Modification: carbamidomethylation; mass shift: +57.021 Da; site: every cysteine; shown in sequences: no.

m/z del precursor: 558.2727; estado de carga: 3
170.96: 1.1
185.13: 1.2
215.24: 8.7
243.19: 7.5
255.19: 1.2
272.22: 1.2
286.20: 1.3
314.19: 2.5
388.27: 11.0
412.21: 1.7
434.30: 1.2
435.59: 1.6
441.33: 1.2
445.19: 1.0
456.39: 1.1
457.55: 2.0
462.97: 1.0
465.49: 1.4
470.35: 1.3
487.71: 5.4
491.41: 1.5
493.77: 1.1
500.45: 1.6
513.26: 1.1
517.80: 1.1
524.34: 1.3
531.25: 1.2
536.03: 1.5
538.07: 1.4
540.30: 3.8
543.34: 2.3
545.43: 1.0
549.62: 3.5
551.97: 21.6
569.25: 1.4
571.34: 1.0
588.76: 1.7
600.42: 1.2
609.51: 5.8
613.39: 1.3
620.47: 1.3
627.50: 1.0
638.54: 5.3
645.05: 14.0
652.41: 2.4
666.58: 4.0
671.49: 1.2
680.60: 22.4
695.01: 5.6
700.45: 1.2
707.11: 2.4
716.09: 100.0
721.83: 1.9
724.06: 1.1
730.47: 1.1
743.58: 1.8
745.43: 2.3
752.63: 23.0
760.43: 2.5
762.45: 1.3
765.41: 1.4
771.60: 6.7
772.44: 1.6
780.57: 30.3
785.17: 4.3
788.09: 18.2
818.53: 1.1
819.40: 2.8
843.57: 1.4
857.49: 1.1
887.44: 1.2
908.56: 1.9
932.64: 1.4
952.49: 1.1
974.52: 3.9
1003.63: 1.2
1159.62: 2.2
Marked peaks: y8 (974.52), y8^2 (487.71), y9^2 (551.97), y10^2 (609.51), y11^2 (645.05), y12^2 (680.60), y13^2 (716.09), y14^2 (780.57), b2 (243.19), b3 (314.19), y13-H2O^2 (707.11), y14-H2O^2 (771.60), a2 (215.24)
Candidates, best first:
1. LEAAADQRGDTSWPR [confident]
Mods: none; Chemical formula: C70H109N23O25; Bond coverage: 7 of 14

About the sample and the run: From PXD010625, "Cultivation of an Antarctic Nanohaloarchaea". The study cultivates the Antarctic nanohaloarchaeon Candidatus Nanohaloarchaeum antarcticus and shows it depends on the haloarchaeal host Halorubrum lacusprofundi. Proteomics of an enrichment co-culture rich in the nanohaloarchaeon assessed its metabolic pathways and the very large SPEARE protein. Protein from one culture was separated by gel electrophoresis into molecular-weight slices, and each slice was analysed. Sample conditions: run type: fraction series; organism: Candidatus Nanohaloarchaeum antarcticus with Halorubrum lacusprofundi (enrichment co-culture); material: cells (whole cell protein extract); extract: SDS-PAGE gel slice, in-gel trypsin digest; fraction: gel slice 175-315 kDa. Digested with trypsin. Instrument for these spectra: Orbitrap Fusion Lumos. Low-resolution MS/MS; allow 0.5 m/z on fragment masses.